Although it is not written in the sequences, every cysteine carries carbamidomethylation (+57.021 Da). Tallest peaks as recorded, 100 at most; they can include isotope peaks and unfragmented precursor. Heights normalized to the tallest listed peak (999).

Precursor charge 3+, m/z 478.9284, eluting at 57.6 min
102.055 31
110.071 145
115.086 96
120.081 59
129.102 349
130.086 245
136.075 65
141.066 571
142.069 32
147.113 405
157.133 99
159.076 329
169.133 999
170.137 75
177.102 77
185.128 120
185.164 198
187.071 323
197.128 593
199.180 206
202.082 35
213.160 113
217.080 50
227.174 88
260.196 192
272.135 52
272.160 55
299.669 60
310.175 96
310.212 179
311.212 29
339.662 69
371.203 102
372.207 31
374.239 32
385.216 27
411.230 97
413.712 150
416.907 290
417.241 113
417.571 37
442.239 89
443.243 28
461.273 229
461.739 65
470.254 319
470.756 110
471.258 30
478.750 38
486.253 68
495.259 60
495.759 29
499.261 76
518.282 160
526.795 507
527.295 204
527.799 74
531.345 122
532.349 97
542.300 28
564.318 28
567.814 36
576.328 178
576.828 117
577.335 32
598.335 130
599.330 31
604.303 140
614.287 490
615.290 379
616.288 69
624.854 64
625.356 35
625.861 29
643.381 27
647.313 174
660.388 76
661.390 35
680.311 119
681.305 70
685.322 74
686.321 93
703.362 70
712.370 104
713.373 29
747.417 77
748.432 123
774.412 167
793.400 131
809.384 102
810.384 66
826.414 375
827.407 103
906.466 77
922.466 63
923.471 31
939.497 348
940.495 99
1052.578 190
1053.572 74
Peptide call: ADPVLLNNHSNLK
Match probability: 99%
Lower-ranked matches: -
Chemical formula: C62H103N19O20
Monoisotopic mass: 1433.7627 Da
Mass error: +0.5 ppm
Explained intensity: 47%
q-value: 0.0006
Protein's organism: Mus musculus
Peak labels: 526.795 is y9++; 147.113 is y1; 826.414 is y7; 129.102 is y1-H2O; 939.497 is y8; 159.076 is a2; 187.071 is b2; 470.254 is y8++; 416.907 is y11+++; 130.086 is y1-NH3; 461.273 is y4; 527.295 is y9++ 13C; 260.196 is y2; 1052.578 is y9; 310.212 is int PVL; 576.328 is y10++; 518.282 is y9-NH3++; 413.712 is y7++; 110.071 is H immonium; 598.335 is y5; 576.828 is y10++ 13C; 417.241 is y11+++ 13C; 470.756 is y8++ 13C; 712.370 is y6; 809.384 is y7-NH3; 940.495 is y8 13C; 527.799 is y9++ 13C2; 810.384 is y7-NH3 13C; 461.739 is y8-NH3++; 624.854 is y11++; 922.466 is y8-NH3; 299.669 is y5++; 417.571 is y11+++ 13C2; 567.814 is y10-NH3++; 625.356 is y11++ 13C; 374.239 is y3; 923.471 is y8-NH3 13C; 471.258 is y8++ 13C2; 625.861 is y11++ 13C2; 311.212 is int PVL 13C; 713.373 is y6 13C

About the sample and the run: Sample species: Mus musculus. Experimental condition: genotype: wild type. The sample was digested using trypsin. Data were collected with HCD fragmentation on Q Exactive Plus.